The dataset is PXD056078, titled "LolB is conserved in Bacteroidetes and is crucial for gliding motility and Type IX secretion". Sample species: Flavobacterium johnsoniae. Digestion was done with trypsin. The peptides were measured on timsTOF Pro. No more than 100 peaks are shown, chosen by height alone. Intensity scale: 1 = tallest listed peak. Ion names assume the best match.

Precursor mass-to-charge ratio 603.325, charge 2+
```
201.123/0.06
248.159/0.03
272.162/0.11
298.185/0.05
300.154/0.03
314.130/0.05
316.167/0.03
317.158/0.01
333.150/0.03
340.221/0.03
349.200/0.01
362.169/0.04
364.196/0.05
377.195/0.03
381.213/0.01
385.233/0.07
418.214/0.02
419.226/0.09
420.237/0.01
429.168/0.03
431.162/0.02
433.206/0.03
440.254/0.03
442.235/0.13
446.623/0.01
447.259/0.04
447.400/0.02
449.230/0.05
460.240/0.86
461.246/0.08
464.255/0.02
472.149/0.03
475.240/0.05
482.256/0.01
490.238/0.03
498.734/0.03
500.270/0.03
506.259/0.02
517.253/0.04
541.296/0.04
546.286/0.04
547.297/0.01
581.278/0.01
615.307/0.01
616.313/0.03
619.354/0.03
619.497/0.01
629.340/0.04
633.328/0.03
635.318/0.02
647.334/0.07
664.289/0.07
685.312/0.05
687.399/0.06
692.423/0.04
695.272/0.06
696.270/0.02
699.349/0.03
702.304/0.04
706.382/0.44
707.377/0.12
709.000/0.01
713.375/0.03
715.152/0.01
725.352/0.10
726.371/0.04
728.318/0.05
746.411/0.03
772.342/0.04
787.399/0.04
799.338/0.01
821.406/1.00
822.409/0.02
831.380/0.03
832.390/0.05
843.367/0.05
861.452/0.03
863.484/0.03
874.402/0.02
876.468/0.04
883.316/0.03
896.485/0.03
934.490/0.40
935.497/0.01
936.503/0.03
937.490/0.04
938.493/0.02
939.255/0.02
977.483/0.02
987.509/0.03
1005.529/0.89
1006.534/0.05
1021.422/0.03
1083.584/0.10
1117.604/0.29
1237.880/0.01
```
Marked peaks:
248.159	y2
460.240	y4
706.382	y6
821.406	y7
934.490	y8
1005.529	y9
201.123	b2
272.162	b3
500.270	b5
647.334	b6
746.411	b7
442.235	y4-H2O
541.296	y5-H2O
987.509	y9-H2O
482.256	b5-H2O
629.340	b6-H2O
300.154	int(ALD)
362.169	int(DFV)
461.246	y4+i
822.409	y7+i
935.497	y8+i
1006.534	y9+i
Putative IDs:
1) SIALDFVPDTK | 99%
Formula: C55H88N12O18
Cleavages seen: 7 of 10
From protein: peptide-methionine (R)-S-oxide reductase (SAMN05444388_103255, A0A1M5KXT2)
Measured neutral mass: 1204.635 Da
Peptide ends: one end was not made by the enzyme